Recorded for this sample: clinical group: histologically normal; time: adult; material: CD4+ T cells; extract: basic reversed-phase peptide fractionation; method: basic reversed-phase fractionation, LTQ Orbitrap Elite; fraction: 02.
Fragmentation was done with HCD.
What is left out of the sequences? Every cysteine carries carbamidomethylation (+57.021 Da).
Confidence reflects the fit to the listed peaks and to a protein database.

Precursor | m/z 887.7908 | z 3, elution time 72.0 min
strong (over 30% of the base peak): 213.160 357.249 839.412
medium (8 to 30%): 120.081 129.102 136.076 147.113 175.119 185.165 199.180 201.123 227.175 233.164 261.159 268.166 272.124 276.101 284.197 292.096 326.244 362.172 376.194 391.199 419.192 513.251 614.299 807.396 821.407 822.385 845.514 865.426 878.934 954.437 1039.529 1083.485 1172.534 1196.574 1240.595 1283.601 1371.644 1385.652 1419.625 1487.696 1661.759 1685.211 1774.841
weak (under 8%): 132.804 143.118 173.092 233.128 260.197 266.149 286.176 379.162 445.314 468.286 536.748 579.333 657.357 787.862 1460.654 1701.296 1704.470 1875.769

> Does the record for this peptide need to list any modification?
The answer is no.

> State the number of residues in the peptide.
Number of residues: 24.

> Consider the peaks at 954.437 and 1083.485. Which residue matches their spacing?
They sit 129.048 apart, and that matches glutamate (E) (residue mass 129.043).

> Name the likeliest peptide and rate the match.
VLLFETALLSSGFSLEDPQTHSNR
Certainty: 99%

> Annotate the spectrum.
imm. F	120.081
TA internal	173.092
y1	175.119
a2	185.165
LL-CO internal	199.180
LS internal	201.123
b2	213.160
LL internal	227.175
LF-CO internal	233.164
LF internal	261.159
TAL-H2O internal	268.166
TAL internal	286.176
b3	326.244
y3	376.194
SSGF internal	379.162
y4	513.251
y5	614.299
y14^2	787.862
y7-H2O	821.407
y7-NH3	822.385
y7	839.412
y8	954.437
y9	1083.485
y10	1196.574
y11	1283.601
y13	1487.696
y15	1661.759
y16	1774.841

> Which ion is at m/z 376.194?
m/z 376.194 is y3: the last 3 residues (SNR), charge 1+.

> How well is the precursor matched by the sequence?
The error is +2.2 ppm, given a calculated m/z of 887.7888.